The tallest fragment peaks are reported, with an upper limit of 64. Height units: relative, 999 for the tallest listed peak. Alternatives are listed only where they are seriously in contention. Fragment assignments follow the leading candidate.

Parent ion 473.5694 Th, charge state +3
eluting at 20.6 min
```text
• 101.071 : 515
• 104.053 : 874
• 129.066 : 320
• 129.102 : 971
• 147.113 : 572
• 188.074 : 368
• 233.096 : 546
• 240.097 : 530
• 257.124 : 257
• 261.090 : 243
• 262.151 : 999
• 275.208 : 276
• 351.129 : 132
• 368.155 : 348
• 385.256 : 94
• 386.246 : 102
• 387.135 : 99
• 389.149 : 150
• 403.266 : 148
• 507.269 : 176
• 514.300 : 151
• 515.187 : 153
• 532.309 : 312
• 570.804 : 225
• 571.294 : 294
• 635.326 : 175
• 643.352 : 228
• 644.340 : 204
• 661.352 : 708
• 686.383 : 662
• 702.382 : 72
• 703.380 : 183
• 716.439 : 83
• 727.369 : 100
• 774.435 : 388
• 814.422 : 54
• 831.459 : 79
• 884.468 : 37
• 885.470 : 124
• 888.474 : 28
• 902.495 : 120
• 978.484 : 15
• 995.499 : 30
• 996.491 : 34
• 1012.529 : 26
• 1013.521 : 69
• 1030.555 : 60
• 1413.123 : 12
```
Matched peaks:
147.113,y1
275.208,y2
403.266,y3
532.309,y4
661.352,y5
774.435,y6
902.495,y7
1030.555,y8
261.090,b2
389.149,b3
129.102,y1-H2O
385.256,y3-H2O
514.300,y4-H2O
885.470,y7-NH3
1013.521,y8-NH3
507.269,y8-NH3(2+)
570.804,y9-H2O(2+)
571.294,y9-NH3(2+)
635.326,y10-H2O(2+)
233.096,a2
257.124,QQ internal
101.071,imm. Q
104.053,imm. M
Ranking:
1. MEQQQLEEQKK (prob. 99%)
Modified residues: none | Elemental formula: C58H99N17O22S | Matched intensity: 60% | Cleavages seen: 9 of 10 | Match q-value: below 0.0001 | Residues whose order the peaks leave open: M1-E2

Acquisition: Derived from Mus musculus. Sample conditions: material: nuclear extract; extract: GFP-trap immunoprecipitate. Protein digestion was performed with trypsin. Measured on Q Exactive HF-X (HCD).